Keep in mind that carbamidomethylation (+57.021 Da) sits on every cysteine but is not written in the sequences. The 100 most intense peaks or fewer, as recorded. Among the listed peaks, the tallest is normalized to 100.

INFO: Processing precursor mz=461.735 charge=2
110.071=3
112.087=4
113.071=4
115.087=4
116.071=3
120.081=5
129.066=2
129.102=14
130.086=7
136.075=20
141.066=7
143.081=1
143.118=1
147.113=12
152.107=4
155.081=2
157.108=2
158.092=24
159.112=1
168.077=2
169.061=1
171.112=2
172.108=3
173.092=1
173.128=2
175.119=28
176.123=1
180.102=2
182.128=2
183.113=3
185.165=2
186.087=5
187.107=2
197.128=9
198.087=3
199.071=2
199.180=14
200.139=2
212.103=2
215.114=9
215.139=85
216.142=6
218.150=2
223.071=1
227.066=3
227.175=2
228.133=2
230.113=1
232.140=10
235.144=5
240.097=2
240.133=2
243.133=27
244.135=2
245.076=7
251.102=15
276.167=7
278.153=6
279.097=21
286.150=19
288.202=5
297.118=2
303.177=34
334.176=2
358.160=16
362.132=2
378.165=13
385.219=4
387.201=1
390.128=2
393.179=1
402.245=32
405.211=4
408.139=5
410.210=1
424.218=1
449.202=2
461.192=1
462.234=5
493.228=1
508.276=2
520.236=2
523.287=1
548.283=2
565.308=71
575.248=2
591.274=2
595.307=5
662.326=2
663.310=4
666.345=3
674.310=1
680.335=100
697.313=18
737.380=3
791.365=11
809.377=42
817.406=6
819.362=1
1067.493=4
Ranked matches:
1. LEDYVAGR | high
PTMs: none
Molecular formula: C40H63N11O14
Calculated monoisotopic mass: 921.4556 Da
Intensity explained: 73%
Bond coverage: 7 of 7
Labelled peaks: 175.119 is y1, 232.140 is y2, 303.177 is y3, 402.245 is y4, 565.308 is y5, 680.335 is y6, 809.377 is y7, 243.133 is b2, 358.160 is b3, 157.108 is y1-H2O, 158.092 is y1-NH3, 215.114 is y2-NH3, 286.150 is y3-NH3, 385.219 is y4-NH3, 548.283 is y5-NH3, 662.326 is y6-H2O, 663.310 is y6-NH3, 791.365 is y7-H2O, 215.139 is a2, 129.066 is int AG, 143.118 is int VA-CO, 171.112 is int VA, 227.066 is int ED-H2O, 228.133 is int VAG, 245.076 is int ED, 251.102 is int DY-CO, 279.097 is int DY, 334.176 is int YVA, 378.165 is int DYV, 390.128 is int EDY-H2O, 408.139 is int EDY, 449.202 is int DYVA, 112.087 is imm. R-NH3, 136.075 is imm. Y, 176.123 is y1+i, 216.142 is a2+i, 244.135 is b2+i

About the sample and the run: Species in the dataset: Spodoptera frugiperda and Trichoplusia ni. Sample conditions: strain: Sf21; material: cells; extract: tryptic peptides, high pH reversed-phase prefractionated; method: MaxQuant Andromeda peak list, HCD FTMS. Proteolysis was carried out with trypsin. Note that fragments of known charge are reported as if singly charged.